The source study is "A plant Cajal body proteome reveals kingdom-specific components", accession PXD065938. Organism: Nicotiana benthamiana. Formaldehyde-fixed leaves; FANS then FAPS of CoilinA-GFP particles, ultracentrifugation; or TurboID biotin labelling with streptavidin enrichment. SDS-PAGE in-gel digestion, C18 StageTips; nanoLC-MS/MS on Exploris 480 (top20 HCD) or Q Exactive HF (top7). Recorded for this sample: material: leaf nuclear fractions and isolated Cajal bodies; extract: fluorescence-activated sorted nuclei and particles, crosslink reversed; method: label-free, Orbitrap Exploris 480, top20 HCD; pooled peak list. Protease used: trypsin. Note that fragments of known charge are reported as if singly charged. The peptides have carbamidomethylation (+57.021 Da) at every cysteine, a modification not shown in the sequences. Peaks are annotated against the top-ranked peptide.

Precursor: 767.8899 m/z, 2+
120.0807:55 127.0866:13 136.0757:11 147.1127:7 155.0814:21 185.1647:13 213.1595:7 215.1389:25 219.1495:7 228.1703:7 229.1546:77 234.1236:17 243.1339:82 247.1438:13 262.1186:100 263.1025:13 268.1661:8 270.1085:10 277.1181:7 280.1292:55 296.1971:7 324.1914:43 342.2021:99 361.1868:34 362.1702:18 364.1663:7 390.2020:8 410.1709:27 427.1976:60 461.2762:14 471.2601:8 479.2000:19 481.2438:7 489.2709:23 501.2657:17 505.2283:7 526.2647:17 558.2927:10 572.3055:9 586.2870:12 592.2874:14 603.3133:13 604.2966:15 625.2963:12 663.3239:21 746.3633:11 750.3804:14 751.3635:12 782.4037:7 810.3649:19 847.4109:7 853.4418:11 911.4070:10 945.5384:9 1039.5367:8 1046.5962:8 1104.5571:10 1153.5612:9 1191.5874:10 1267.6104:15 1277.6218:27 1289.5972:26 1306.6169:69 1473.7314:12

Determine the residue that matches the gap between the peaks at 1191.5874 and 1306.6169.
The gap amounts to 115.0295; the matching residue is aspartate (D) at residue mass 115.0269.

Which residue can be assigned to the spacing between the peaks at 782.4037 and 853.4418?
The peaks are 71.0381 apart, matching alanine (A) with residue mass 71.0371.

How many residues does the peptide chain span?
14 amino acid residues.

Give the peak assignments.
127.0866 [a2], 155.0814 [b2], 229.1546 [y2], 268.1661 [b3], 625.2963 [y11-H2O^2], 782.4037 [y7], 853.4418 [y8], 1104.5571 [b10], 1153.5612 [y10], 1191.5874 [b11], 1267.6104 [y11], 1289.5972 [b12-NH3], 1306.6169 [b12]

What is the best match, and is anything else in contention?
GPLNNWATHLSDPL
Estimated probability: 90%

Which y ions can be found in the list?
y2, y7, y8, y10 and y11.

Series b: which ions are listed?
b2, b3, b10, b11 and b12.

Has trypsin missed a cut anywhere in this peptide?
Count: 0.

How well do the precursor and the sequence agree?
Calculated m/z 767.8861 implies an error of +5.0 ppm.